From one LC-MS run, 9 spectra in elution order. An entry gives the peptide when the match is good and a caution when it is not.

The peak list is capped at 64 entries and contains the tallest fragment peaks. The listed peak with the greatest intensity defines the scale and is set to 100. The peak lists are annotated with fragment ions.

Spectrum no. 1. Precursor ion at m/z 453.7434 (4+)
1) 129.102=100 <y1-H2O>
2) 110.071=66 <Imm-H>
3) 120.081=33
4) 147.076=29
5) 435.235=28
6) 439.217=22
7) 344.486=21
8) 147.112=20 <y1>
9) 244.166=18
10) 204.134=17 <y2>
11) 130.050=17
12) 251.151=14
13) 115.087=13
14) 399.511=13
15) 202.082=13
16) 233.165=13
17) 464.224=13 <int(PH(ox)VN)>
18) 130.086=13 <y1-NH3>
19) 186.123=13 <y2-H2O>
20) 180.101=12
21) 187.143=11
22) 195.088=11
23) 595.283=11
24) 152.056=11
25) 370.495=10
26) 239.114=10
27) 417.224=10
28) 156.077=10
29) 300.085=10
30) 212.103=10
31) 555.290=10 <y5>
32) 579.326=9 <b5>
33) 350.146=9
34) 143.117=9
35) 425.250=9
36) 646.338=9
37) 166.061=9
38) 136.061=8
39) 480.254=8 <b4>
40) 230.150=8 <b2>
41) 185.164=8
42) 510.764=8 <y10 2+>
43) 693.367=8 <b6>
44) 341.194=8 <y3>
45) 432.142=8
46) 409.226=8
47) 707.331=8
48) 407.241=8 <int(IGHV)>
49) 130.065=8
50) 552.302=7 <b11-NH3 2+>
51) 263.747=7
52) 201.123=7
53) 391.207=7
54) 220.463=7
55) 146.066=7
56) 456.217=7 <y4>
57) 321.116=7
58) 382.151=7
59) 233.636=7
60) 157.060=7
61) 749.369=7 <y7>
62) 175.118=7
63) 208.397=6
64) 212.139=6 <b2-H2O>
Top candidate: TKPH(ox)VNVGTIGHVDHGK (possible); alternatively TKP(ox)HVNVGTIGHVDHGK (unlikely)
The site of the modification is ambiguous.

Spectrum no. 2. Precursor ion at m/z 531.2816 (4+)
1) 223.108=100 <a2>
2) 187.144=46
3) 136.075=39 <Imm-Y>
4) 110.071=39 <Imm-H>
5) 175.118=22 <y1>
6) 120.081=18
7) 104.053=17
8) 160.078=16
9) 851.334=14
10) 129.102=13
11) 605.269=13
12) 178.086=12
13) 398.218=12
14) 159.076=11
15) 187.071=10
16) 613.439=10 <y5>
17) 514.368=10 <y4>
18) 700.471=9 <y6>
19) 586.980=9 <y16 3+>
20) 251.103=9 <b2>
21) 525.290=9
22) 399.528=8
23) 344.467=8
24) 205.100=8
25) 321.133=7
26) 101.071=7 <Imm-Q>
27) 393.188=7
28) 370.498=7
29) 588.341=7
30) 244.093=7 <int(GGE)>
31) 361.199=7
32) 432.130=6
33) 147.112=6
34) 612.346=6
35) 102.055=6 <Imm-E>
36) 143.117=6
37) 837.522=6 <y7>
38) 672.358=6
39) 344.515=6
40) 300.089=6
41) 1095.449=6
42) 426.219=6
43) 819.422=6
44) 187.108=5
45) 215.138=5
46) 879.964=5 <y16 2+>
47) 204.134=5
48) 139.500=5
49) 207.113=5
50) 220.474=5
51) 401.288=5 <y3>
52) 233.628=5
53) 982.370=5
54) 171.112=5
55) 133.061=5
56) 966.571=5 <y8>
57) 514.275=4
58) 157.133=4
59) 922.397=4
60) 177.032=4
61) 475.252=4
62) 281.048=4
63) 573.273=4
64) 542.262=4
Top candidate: SYIGGEGHNLQEHSVILIR (confident)
Matched intensity: 42%

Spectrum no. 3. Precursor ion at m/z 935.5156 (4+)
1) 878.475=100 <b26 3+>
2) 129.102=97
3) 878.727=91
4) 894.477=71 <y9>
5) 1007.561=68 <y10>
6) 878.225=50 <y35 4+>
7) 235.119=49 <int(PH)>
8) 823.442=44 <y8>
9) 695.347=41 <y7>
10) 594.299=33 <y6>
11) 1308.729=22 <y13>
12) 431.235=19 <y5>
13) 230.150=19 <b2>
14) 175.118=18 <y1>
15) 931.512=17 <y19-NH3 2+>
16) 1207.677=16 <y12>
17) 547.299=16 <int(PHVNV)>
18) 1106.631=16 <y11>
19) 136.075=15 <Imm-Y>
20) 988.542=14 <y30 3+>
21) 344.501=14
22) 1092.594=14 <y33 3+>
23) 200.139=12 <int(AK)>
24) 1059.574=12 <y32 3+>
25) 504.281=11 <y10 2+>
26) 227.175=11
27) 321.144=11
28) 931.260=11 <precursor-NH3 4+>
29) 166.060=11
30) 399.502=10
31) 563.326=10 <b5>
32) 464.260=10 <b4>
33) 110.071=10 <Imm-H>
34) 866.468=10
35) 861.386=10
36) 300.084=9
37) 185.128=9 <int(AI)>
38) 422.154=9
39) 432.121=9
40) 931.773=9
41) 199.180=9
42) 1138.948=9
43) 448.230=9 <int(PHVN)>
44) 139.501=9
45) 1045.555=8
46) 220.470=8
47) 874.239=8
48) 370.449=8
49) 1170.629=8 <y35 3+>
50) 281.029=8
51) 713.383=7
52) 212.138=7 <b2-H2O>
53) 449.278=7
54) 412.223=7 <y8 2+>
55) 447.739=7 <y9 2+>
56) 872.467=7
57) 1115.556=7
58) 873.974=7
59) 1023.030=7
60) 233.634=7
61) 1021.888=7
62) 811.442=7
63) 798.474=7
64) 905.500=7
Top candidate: TKPHVNVGTIGHVD(-h2o)HGKTTLTAAITTVLAKTYGGAAR (unlikely); alternatively TKPHVNVGT(-h2o)IGHVDHGKTTLTAAITTVLAKTYGGAAR (unlikely); alternatively TKPHVNVGTIGHVDHGKT(-h2o)TLTAAITTVLAKTYGGAAR (unlikely); alternatively TKPHVNVGTIGHVDHGKTT(-h2o)LTAAITTVLAKTYGGAAR (unlikely)
The site of the modification is ambiguous.

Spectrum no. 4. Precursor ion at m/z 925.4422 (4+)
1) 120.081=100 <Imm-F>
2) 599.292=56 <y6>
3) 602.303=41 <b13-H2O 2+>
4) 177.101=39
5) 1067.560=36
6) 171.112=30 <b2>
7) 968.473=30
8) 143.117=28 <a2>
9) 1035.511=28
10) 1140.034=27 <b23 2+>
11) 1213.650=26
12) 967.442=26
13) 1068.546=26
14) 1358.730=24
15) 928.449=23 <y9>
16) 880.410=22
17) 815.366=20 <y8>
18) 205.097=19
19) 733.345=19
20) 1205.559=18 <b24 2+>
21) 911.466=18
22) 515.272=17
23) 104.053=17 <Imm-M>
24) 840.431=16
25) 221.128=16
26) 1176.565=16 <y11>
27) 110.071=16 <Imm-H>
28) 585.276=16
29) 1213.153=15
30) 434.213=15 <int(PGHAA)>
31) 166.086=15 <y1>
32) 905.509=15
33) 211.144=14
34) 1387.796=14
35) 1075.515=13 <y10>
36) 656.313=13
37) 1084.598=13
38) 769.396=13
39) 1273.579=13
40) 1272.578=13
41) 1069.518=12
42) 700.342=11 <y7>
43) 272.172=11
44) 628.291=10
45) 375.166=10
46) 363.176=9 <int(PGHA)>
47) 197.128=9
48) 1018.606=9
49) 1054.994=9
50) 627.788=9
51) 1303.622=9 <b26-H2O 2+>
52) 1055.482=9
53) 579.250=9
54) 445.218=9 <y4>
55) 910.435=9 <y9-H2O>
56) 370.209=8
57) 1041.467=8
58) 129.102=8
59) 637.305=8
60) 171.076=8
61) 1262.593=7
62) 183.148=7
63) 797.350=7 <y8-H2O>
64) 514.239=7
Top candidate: VASGEAGGITQHIGAYHVETENGMITFLDTPGHAAF (probable)
Matched intensity: 43%

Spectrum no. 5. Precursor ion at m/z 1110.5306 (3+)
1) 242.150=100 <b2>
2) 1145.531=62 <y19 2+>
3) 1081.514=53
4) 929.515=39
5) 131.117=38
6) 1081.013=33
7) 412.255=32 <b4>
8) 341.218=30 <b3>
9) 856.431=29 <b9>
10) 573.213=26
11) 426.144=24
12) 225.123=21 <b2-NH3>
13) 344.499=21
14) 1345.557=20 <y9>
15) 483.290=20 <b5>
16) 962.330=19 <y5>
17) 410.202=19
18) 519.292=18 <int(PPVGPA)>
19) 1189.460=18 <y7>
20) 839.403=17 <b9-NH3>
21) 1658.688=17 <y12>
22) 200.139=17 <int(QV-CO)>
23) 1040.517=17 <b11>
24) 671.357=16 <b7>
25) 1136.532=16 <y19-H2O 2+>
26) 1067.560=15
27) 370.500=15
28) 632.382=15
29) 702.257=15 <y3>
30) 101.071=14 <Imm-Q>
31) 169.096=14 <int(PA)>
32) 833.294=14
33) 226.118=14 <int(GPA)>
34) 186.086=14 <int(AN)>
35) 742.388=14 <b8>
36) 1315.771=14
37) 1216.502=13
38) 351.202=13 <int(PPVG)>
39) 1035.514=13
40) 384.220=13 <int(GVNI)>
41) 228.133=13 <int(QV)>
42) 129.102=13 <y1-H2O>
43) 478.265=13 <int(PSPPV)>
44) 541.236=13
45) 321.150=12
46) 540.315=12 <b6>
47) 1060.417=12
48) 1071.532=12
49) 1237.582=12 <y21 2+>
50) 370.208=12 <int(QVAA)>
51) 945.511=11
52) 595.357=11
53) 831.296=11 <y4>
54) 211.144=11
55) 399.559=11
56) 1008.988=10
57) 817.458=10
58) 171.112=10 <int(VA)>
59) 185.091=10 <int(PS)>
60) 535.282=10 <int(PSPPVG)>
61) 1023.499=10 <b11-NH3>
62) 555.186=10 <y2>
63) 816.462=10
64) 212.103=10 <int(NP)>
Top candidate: LQVAAGMANPSPPVGPALGQQGVNIMEFC(gsh)K (probable)
Matched intensity: 60%

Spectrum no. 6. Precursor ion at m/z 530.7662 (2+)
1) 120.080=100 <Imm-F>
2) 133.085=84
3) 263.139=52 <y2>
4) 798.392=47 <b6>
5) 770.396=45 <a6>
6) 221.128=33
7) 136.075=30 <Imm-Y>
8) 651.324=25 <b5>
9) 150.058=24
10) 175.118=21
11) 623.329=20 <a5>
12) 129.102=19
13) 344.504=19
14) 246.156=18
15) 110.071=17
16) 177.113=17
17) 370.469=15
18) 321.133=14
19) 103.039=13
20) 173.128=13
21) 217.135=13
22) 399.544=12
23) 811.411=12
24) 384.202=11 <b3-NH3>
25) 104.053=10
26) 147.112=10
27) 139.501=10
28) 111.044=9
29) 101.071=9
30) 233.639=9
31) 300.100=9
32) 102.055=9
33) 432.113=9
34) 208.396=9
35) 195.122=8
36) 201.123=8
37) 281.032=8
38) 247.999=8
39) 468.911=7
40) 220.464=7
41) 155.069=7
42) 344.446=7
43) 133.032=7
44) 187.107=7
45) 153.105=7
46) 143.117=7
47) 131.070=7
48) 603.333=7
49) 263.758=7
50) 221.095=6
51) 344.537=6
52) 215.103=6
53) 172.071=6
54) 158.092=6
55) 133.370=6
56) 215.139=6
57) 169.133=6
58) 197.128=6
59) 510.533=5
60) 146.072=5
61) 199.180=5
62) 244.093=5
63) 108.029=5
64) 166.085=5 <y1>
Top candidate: FRPSYFPF (unlikely)

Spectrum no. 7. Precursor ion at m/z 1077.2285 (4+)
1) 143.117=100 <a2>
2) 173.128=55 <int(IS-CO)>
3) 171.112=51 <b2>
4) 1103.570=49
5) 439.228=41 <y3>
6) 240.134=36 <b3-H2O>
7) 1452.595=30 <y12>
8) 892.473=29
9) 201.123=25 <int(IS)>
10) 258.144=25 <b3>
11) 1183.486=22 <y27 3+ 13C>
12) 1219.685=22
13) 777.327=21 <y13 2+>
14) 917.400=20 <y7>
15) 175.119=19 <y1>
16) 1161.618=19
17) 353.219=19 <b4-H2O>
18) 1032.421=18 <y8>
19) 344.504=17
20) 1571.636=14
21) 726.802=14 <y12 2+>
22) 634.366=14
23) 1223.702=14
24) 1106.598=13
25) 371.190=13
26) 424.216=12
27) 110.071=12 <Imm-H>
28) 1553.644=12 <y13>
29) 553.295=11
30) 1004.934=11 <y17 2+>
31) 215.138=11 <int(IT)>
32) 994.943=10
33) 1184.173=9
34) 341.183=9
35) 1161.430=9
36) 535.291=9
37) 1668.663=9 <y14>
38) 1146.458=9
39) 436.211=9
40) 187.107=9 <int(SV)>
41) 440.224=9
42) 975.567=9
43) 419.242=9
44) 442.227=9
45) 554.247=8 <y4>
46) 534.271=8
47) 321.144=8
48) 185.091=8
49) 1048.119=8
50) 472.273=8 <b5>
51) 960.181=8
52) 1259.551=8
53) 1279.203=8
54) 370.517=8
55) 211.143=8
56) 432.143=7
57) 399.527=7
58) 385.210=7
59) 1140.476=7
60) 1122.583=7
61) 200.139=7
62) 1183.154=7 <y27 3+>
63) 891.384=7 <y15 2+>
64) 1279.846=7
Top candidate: GISITTSVMQFPYHDC(gsh)LVNLLDTPGHEDFSEDTYR (unlikely)

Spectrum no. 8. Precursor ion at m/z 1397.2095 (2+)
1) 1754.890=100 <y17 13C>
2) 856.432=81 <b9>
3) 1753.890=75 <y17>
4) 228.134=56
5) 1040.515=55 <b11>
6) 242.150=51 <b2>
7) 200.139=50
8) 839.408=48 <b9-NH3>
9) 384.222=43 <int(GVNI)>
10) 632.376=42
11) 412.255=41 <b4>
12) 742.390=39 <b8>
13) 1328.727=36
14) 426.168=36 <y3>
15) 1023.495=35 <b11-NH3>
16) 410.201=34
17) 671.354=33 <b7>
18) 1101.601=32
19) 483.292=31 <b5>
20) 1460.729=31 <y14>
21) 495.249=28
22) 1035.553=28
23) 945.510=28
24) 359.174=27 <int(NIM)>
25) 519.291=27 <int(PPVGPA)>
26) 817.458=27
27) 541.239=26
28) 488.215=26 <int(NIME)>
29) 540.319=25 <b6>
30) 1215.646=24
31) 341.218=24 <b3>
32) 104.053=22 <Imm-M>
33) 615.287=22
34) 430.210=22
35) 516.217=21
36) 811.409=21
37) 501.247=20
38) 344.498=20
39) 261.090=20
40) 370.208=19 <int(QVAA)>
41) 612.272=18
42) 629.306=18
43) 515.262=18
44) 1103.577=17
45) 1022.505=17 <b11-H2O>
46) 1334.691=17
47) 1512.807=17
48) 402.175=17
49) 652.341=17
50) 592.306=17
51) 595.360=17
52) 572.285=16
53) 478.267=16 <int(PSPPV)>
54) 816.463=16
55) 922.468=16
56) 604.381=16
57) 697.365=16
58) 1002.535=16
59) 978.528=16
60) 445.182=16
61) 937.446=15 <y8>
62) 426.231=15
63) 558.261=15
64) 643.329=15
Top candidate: LQVAAGMANPSPPVGPALGQQGVNIMEF (probable)
Matched intensity: 50%

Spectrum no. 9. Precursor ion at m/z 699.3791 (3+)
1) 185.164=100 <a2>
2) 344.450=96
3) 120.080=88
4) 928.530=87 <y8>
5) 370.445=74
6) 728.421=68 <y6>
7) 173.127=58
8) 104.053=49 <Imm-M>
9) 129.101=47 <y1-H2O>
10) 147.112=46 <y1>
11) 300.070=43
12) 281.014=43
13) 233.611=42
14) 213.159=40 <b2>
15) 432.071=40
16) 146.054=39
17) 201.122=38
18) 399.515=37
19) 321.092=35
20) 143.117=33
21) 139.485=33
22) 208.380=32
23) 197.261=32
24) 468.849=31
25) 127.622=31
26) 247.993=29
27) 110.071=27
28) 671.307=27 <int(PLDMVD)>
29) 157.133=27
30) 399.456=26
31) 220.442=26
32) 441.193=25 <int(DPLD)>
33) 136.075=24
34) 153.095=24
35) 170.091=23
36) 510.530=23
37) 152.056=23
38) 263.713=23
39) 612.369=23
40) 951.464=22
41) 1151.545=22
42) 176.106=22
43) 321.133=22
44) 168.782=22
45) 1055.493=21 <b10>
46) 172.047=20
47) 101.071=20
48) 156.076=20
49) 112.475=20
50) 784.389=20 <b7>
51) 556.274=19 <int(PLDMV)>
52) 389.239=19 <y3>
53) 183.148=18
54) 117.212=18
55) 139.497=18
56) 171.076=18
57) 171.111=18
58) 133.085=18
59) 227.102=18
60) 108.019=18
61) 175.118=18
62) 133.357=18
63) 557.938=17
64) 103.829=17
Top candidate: VIDPLDMVDGISLPELLEK (probable)
Matched intensity: 27%

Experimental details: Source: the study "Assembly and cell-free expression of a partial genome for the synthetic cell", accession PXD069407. A multicistronic plasmid carrying several genes relevant to a synthetic cell, forming a partial minimal genome, was expressed in the recombinant PURE cell-free system. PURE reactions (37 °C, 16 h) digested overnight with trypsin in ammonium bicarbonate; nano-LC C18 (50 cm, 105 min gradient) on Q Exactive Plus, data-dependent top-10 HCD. Recorded for this sample: material: cell-free expression reaction (PURE system); time: 16 h at 37 °C; extract: tryptic digest. The proteins underwent trypsin digestion.